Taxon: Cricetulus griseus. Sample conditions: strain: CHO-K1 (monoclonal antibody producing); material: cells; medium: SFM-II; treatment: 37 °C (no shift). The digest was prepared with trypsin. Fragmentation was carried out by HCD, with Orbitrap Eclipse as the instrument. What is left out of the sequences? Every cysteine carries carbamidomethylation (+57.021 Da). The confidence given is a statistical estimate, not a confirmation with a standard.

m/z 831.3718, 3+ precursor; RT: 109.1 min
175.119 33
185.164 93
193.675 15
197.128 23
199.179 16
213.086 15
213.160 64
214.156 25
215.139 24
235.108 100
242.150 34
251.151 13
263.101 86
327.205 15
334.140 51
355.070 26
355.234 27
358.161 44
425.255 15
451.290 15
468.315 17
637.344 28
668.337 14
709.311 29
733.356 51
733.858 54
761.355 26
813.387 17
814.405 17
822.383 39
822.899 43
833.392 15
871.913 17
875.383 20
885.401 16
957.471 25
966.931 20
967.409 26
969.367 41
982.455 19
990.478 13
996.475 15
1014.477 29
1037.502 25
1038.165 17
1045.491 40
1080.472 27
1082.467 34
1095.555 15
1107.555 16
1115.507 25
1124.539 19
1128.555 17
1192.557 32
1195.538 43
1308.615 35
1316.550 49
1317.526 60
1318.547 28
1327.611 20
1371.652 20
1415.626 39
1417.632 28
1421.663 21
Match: DFAMDGLVN(+0.98)IVGGCCGSTPDHIR (highly likely, 85%)
Mods: deamidation on N9; Formula: C103H162N30O36S3; Monoisotopic mass: 2491.0930 Da; Precursor mass error: +0.2 ppm; Explained intensity: 27%; Residues whose order the peaks leave open: D1-F2, D5-L7, N9-I10, G12-T18, P19-D20, H21-I22
Explained peaks: 175.119 is y1, 235.108 is a2, 263.101 is b2, 327.205 is internal IVGG, 334.140 is b3, 425.255 is y3, 637.344 is y5, 822.383 is y15++, 871.913 is y16++, 1014.477 is y19++, 1115.507 is y21++, 1316.550 is y12, 1415.626 is y13